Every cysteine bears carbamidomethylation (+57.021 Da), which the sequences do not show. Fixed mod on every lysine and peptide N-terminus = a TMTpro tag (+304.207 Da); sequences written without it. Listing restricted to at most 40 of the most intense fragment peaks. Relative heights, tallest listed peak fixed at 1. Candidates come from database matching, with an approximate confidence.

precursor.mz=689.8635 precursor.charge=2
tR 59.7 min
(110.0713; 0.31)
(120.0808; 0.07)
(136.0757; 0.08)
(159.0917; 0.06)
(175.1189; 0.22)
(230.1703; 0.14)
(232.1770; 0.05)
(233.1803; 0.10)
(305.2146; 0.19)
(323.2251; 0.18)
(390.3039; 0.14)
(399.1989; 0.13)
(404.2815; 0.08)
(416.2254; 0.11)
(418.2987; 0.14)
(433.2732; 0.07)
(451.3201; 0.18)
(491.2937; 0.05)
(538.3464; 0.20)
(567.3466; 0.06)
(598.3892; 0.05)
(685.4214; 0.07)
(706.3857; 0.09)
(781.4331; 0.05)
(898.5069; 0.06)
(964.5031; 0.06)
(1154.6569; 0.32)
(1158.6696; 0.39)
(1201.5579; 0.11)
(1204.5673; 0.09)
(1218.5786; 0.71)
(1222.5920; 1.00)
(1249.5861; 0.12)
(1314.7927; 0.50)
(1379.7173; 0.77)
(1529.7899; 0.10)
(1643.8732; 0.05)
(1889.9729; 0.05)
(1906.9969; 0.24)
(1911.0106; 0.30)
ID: GAWSWAPGSR
Chance of being right: 90%
Mods: only the fixed ones; Calculated mass: 1377.7114 Da; Precursor mass error: +0.7 ppm; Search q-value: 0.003; Protein: E3 ubiquitin-protein ligase RNF181 (Rnf181, Q6AXU4); Residues: 33-42; Protein's organism: Rattus norvegicus; Measured neutral mass: 1377.712 Da; Stretches of unproven order: G1-A2, W3-S4, W5-A6, P7-S9
Peak assignments: 175.12 y1, 305.21 whole tag, 399.20 y4-NH3, 416.23 y4, 706.39 b4, 433.27 b2, 159.09 imm. W

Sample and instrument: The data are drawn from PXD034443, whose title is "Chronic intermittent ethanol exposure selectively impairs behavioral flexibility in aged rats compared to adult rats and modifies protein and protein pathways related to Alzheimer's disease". The sample derives from Rattus norvegicus. Sample details: material: hippocampus; time: aged (70 weeks old at start); tmt mix: ethanol gavage and water gavage rats; fraction: 13. The protease here was trypsin. The experiment used Q Exactive HF as its mass spectrometer.